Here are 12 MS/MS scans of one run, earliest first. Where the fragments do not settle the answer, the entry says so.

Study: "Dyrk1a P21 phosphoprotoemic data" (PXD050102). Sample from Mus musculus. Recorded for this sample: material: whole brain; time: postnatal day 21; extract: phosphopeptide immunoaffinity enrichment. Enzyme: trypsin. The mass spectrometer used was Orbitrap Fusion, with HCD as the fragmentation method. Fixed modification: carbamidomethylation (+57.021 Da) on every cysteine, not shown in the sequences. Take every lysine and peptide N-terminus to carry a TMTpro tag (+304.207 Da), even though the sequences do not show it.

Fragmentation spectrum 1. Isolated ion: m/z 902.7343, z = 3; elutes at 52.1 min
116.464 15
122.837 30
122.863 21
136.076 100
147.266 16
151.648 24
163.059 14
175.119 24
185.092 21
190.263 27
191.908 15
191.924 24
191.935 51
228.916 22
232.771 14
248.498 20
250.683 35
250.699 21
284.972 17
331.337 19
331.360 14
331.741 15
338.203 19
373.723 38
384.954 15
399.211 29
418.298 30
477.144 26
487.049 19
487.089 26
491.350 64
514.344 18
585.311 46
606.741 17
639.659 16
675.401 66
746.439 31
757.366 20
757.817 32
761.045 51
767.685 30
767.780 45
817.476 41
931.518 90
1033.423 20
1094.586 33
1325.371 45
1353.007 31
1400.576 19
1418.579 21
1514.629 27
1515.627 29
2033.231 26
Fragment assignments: 136.076 immonium Y, 931.518 b6+, 675.401 b3+, 585.311 y5+, 817.476 b5+, 1094.586 b7+, 757.817 y14-H3PO4++, 746.439 b4+, 418.298 b1+, 1515.627 y14-H3PO4+ isotope, 399.211 y3+, 1514.629 y14-H3PO4+, 175.119 y1+, 757.366 y7+
Top candidate: LQEAANYPSTQS[Phospho]CDGDSVSHR
Confidence in the match: 45%
Alternatives: LQEAANYPS[Phospho]TQSCDGDSVSHR (35%); LQEAANYPST[Phospho]QSCDGDSVSHR (20%)
These differ only in where the modification sits.
Protein's organism: Mus musculus

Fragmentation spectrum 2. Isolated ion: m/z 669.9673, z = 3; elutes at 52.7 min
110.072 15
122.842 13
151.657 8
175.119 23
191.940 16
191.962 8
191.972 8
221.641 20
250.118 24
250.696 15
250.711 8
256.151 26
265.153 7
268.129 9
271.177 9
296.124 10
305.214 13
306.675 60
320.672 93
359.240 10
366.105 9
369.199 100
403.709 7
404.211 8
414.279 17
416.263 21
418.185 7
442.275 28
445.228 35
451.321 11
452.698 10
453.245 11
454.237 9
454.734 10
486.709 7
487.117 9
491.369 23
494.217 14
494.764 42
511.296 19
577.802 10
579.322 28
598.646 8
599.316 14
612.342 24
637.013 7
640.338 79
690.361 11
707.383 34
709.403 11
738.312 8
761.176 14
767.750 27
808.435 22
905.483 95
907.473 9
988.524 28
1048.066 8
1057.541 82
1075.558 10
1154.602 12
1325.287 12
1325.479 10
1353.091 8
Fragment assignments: 369.199 b4-H3PO4++, 905.483 y8+, 320.672 b3-H3PO4++, 640.338 b3-H3PO4+, 494.764 y9-H3PO4++, 707.383 y6+, 442.275 b1+, 579.322 y5+, 988.524 y9-H3PO4+, 256.151 b2-H3PO4++, 175.119 y1+, 808.435 y7+, 416.263 y4+, 221.641 b1++, 511.296 b2-H3PO4+, 414.279 a1+, 110.072 immonium H, 305.214 tag ion, 690.361 y6-NH3+, 453.245 y8++, 452.698 b5-H2O++, 1075.558 y10-H3PO4+, 359.240 y3+, 366.105 int. PST[Phospho], 271.177 y2-NH3+, 738.312 b3+, 418.185 b4++
Top candidate: HS[Phospho]EPST[Phospho]PTQYGALR
Confidence in the match: 80%
Alternatives: HS[Phospho]EPS[Phospho]TPTQYGALR (20%)
These differ only in where the modification sits.
Protein's organism: Mus musculus

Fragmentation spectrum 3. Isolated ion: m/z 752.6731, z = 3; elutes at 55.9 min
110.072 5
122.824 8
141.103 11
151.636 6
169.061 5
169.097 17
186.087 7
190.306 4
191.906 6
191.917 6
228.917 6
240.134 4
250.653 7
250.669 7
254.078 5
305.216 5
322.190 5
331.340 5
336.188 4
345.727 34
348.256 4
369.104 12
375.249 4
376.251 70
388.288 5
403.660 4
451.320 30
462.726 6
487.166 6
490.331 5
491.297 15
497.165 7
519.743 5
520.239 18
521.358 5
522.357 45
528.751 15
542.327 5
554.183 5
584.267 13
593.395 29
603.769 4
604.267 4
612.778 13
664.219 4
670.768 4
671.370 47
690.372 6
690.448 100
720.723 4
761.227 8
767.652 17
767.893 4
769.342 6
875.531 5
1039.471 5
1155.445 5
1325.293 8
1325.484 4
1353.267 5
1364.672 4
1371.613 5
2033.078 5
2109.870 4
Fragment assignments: 690.448 y4+, 376.251 b1+, 671.370 b4-H3PO4+, 522.357 y2+, 345.727 y4++, 451.320 y1+, 593.395 y3+, 169.097 int. PA, 141.103 int. PA-CO, 186.087 int. QG, 769.342 b4+, 305.216 tag ion, 542.327 b3-H3PO4+, 1155.445 b8-H3PO4+, 875.531 y6+, 348.256 a1+, 240.134 int. PAA
Top candidate: APS[Phospho]ESS[Phospho]DDQGQPAAK
Confidence in the match: 65%
Alternatives: APS[Phospho]ES[Phospho]SDDQGQPAAK (35%)
These differ only in where the modification sits.
Protein's organism: Mus musculus

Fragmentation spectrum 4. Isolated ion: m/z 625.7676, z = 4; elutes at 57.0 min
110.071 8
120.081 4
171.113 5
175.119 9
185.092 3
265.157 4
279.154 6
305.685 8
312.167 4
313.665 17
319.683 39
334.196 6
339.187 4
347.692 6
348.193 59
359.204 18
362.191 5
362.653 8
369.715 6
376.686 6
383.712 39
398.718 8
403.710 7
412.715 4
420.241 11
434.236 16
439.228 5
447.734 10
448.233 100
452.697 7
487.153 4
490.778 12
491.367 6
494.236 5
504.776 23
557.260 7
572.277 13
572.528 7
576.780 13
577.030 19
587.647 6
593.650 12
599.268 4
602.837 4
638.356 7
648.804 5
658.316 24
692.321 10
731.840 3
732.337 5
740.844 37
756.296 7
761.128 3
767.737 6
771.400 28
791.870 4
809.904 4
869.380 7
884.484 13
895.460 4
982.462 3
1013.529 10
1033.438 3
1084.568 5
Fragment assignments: 740.844 y12-H3PO4++, 313.665 b3-H3PO4++, 420.241 b1+, 692.321 y11-H3PO4++, 175.119 y1+, 110.071 immonium H, 362.653 b3++, 452.697 b5-H2O++, 376.686 y5++, 279.154 b2++, 362.191 b4-H3PO4++, 648.804 y10-H3PO4++, 120.081 immonium F, 412.715 b5-H3PO4++, 599.268 y9-H3PO4++, 312.167 y4++
Top candidate: DHS[Phospho]PTPSVFNS[Phospho]DEERYR
Confidence in the match: 98%
Alternatives: none
Formula: C94[13C]7H153N27[15N]2O41P2
Mass error: -0.7 ppm
Protein's organism: Mus musculus

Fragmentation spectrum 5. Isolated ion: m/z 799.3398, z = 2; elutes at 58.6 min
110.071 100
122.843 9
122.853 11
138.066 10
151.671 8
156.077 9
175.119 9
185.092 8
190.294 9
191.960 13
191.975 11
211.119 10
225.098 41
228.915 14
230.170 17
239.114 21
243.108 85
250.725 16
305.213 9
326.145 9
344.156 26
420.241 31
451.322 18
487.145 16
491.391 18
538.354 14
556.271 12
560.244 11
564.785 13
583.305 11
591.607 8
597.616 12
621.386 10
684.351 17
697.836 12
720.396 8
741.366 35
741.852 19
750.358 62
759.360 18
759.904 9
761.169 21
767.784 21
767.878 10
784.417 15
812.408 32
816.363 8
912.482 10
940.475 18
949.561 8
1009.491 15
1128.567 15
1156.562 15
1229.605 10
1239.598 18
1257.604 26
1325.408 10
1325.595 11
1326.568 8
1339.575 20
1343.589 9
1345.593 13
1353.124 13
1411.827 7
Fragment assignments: 110.071 immonium H, 243.108 y2+, 750.358 parent-H3PO4++, 225.098 y2-H2O+, 741.366 b4+, 812.408 b5+, 420.241 b1+, 344.156 y3+, 1257.604 b9-H3PO4+, 239.114 int. TH, 940.475 b6+, 684.351 b3+, 784.417 a5+, 1156.562 b8-H3PO4+, 1009.491 b7-H3PO4+, 697.836 b10-H3PO4++, 583.305 b2+, 560.244 y5-H3PO4+, 211.119 int. TH-CO, 326.145 y3-H2O+, 305.213 tag ion, 816.363 y8-H3PO4+
Top candidate: DYTGAQS[Phospho]FTHS
Confidence in the match: 90%
Alternatives: none
Formula: C60[13C]7H98N15[15N]2O26P
Mass error: -8.2 ppm
Protein's organism: Mus musculus

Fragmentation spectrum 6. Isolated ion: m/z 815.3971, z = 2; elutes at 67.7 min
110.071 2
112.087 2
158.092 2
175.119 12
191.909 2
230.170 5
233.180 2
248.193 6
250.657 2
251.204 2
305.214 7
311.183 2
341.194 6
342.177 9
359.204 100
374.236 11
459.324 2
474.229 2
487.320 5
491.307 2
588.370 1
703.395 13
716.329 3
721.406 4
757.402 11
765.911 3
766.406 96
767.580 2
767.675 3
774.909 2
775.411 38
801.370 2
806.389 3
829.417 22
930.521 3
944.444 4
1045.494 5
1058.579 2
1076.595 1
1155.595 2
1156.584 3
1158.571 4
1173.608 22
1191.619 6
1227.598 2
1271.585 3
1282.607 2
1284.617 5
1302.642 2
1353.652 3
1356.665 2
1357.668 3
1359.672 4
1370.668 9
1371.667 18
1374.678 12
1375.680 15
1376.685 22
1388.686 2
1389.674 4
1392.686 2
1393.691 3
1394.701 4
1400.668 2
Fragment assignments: 359.204 y3+, 766.406 parent-H3PO4++, 1173.608 b8-H3PO4+, 829.417 y7+, 703.395 b4-H3PO4+, 175.119 y1+, 342.177 y3-NH3+, 305.214 tag ion, 341.194 y3-H2O+, 487.320 b2-H3PO4+, 1045.494 y9+, 1158.571 y10+, 944.444 y8+, 716.329 y6+, 930.521 b6-H3PO4+, 806.389 parent-H2O++, 1271.585 b8+, 801.370 b4+, 474.229 y4+, 1058.579 b7-H3PO4+, 158.092 y1-NH3+, 112.087 immonium R-NH3, 588.370 b3-H3PO4+
Top candidate: S[Phospho]LTDLNQDPSR
Confidence in the match: 99%
Alternatives: none
Formula: C58[13C]7H110N17[15N]2O27P
Mass error: +4.0 ppm
Protein's organism: Mus musculus

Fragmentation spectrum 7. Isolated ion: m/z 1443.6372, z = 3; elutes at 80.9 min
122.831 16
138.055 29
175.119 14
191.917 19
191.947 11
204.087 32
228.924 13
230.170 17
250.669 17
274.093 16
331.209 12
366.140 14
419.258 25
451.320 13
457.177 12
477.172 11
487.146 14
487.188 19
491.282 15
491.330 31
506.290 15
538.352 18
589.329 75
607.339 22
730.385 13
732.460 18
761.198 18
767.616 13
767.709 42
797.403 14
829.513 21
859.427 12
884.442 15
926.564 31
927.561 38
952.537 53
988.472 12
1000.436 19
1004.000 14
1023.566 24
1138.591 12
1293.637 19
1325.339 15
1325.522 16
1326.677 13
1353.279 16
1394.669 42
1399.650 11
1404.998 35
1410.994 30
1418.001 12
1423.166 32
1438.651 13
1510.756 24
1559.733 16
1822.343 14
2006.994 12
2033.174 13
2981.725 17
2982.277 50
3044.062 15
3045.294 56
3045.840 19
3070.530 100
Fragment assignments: 589.329 b3-H2O+, 1394.669 y23++, 1423.166 y24++, 1410.994 parent-H3PO4+++, 419.258 b1+, 607.339 b3+, 1000.436 b6+, 506.290 b2+, 175.119 y1+, 1004.000 y16++, 730.385 y7+, 988.472 y9+, 331.209 y3+, 859.427 y8+, 2006.994 y16+
Top candidate: NSTPS[Phospho]EPDSGQGPPAEEEEGEEEAAKEEAEAQGVR
Confidence in the match: 75%
Alternatives: NST[Phospho]PSEPDSGQGPPAEEEEGEEEAAKEEAEAQGVR (10%)
These differ only in where the modification sits.
Protein's organism: Mus musculus

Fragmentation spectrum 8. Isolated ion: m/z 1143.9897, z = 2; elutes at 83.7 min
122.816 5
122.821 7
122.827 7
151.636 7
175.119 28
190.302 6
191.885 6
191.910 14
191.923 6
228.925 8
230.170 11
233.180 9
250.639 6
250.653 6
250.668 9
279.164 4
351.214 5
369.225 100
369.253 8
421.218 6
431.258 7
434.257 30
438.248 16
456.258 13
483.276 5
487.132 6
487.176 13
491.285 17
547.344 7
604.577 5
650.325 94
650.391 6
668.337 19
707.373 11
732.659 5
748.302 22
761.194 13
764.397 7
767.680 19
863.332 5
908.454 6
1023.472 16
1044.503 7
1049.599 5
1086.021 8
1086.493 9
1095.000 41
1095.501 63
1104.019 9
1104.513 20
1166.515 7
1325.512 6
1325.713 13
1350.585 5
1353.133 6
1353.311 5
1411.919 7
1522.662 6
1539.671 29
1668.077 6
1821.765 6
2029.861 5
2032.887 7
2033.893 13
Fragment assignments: 369.225 y3+, 650.325 y6-H3PO4+, 1095.501 parent-H3PO4++ isotope, 1095.000 parent-H3PO4++, 434.257 b1+, 1539.671 b11+, 175.119 y1+, 748.302 y6+, 438.248 y4-H3PO4+, 1023.472 b7+, 707.373 b3+, 547.344 b2+, 764.397 b4+, 1166.515 y10-H3PO4+, 908.454 b6+, 351.214 y3-H2O+, 863.332 y7+
Top candidate: ELCGGSDNTWDPDS[Phospho]PPR
Confidence in the match: 99%
Alternatives: none
Formula: C86[13C]7H141N24[15N]2O37PS
Mass error: +2.8 ppm
Protein's organism: Mus musculus

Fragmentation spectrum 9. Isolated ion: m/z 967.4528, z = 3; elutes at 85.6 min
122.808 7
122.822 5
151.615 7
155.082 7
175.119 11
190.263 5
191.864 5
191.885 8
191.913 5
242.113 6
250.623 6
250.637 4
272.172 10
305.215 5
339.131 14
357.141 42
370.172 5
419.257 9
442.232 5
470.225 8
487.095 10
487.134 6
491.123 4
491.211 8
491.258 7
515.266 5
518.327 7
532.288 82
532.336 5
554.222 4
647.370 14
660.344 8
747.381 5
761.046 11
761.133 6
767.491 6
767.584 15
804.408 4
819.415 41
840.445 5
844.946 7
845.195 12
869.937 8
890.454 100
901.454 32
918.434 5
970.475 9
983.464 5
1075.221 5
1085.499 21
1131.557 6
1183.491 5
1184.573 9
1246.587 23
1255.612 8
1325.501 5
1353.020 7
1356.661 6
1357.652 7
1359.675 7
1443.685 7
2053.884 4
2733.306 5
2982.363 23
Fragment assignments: 890.454 b6+, 532.288 y4+, 357.141 int. PGSD, 819.415 b5+, 901.454 y8+, 1246.587 b10+, 1085.499 y10-H3PO4+, 647.370 b3+, 175.119 y1+, 419.257 b1+, 970.475 b7-NH3+, 1184.573 y11-H3PO4+, 1255.612 y12-H3PO4+, 470.225 int. PGSDL, 660.344 y5+, 1443.685 y14-H3PO4+, 518.327 b2+, 155.082 int. PG, 1359.675 b11+, 242.113 int. PGS, 1131.557 b9+, 1356.661 y13-H3PO4+, 1183.491 y10+, 370.172 int. PGSQ, 747.381 y6+, 515.266 y4-NH3+, 305.215 tag ion, 804.408 y7+
Top candidate: NVEGDAPGSDLSTAVDS[Phospho]PGSQPPYR
Confidence in the match: 99%
Alternatives: none
Formula: C113[13C]7H188N31[15N]2O48P
Mass error: +5.8 ppm
Protein's organism: Mus musculus

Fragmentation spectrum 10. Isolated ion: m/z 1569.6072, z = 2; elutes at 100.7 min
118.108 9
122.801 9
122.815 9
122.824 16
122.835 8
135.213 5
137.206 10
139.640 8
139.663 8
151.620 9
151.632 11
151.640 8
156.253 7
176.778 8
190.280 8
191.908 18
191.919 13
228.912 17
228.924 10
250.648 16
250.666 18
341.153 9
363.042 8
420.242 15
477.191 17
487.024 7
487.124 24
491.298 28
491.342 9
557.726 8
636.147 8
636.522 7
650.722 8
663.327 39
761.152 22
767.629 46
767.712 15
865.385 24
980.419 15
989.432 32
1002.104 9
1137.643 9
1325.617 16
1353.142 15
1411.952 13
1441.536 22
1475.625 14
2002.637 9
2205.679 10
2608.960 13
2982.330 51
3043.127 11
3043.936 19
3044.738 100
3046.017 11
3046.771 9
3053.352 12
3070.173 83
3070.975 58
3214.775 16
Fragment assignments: 663.327 b4+, 989.432 b7-H3PO4+, 865.385 y6+, 1441.536 y11+, 420.242 b1+, 980.419 y7+
Top candidate: DGGEPCS[Phospho]PPGPFDGCEDDYNYYSR
Confidence in the match: 90%
Alternatives: none
Formula: C124[13C]7H182N31[15N]2O51PS2
Mass error: -0.6 ppm
Protein's organism: Mus musculus

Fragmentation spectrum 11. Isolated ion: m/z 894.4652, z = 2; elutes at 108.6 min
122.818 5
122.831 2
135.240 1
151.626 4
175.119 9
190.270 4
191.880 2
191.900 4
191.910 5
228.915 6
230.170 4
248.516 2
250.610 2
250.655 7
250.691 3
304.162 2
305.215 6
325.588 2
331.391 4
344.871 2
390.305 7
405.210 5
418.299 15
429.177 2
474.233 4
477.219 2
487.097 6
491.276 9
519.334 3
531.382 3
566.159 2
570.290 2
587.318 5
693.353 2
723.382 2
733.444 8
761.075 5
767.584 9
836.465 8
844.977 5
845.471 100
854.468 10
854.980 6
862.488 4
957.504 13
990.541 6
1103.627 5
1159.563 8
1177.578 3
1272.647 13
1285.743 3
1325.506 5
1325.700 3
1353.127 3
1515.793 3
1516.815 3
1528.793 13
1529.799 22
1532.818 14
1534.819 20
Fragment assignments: 845.471 parent-H3PO4++, 418.299 b1+, 1272.647 y11-H3PO4+, 957.504 y8-H3PO4+, 175.119 y1+, 733.444 b4+, 1159.563 y10-H3PO4+, 390.305 a1+, 990.541 b6+, 305.215 tag ion, 405.210 y3+, 1103.627 b7+, 587.318 y5-H3PO4+, 862.488 b5+, 474.233 y4-H3PO4+, 531.382 b2+, 1285.743 b9-H3PO4+, 304.162 y2+
Top candidate: ILSDEQLLS[Phospho]TER
Confidence in the match: 98%
Alternatives: none
Formula: C67[13C]7H128N17[15N]2O29P
Mass error: +6.7 ppm
Protein's organism: Mus musculus

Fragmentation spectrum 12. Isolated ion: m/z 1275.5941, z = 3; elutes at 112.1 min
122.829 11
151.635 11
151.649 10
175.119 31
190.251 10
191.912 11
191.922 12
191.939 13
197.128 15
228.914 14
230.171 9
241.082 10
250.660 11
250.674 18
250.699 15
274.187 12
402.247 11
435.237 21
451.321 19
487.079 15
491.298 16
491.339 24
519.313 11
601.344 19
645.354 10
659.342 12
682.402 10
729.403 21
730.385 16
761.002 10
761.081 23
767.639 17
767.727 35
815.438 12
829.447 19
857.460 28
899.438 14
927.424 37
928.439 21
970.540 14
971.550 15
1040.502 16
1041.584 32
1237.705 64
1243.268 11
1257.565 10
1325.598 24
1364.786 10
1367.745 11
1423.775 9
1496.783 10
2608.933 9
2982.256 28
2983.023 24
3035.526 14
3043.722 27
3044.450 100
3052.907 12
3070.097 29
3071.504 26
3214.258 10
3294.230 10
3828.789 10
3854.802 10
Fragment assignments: 1237.705 y11+, 927.424 b6+, 1041.584 y9+, 175.119 y1+, 857.460 y7+, 729.403 y6+, 601.344 y5+, 829.447 b6-H3PO4+, 730.385 b5-H3PO4+, 971.550 y8+ isotope, 970.540 y8+, 899.438 a6+, 274.187 y2+, 659.342 b4-H3PO4+, 402.247 y3+
Top candidate: GNNS[Phospho]AVGSNADLTIEEDEEEEPVALQQAQQVR
Confidence in the match: 90%
Alternatives: none
Formula: C148[13C]7H252N43[15N]2O65P
Mass error: -2.8 ppm
Protein's organism: Mus musculus